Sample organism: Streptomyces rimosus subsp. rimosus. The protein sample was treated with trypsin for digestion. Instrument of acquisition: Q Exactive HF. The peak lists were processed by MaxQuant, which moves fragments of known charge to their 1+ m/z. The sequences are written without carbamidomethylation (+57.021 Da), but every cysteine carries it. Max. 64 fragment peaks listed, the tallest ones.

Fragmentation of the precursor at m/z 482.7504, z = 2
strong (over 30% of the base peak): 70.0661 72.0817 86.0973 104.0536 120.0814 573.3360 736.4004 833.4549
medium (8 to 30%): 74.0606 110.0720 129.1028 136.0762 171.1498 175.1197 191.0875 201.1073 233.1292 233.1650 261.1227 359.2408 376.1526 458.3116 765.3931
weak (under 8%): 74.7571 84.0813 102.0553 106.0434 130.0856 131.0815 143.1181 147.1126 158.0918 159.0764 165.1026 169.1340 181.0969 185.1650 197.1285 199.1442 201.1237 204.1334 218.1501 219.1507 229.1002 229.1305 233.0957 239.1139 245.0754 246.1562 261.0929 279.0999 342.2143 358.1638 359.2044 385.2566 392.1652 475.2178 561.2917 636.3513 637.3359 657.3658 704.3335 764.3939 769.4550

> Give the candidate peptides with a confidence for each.
MPYDVLAR
Est. probability: 99%
Alternative assignments: none

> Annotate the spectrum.
y1 (175.1197) | y2 (246.1562) | y3 (359.2408) | y4 (458.3116) | y5 (573.3360) | y6 (736.4004) | y7 (833.4549) | b2 (229.1002) | b3 (392.1652) | y1-NH3 (158.0918) | y2-NH3 (229.1305) | y3-NH3 (342.2143) | a2 (201.1073) | int PY-CO (233.1292) | int PY (261.1227) | int YD (279.0999) | int PYD (376.1526) | int PYDV (475.2178) | imm(P) (70.0661) | imm(V) (72.0817) | imm(L/I) (86.0973) | imm(M) (104.0536) | imm(Y) (136.0762)

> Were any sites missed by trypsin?
Missed cleavages: none.

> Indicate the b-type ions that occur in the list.
b2 and b3.

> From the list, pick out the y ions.
y1, y2, y3, y4, y5, y6 and y7.

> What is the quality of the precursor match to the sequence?
Using the theoretical m/z of 482.7497, one obtains an error of +1.5 ppm.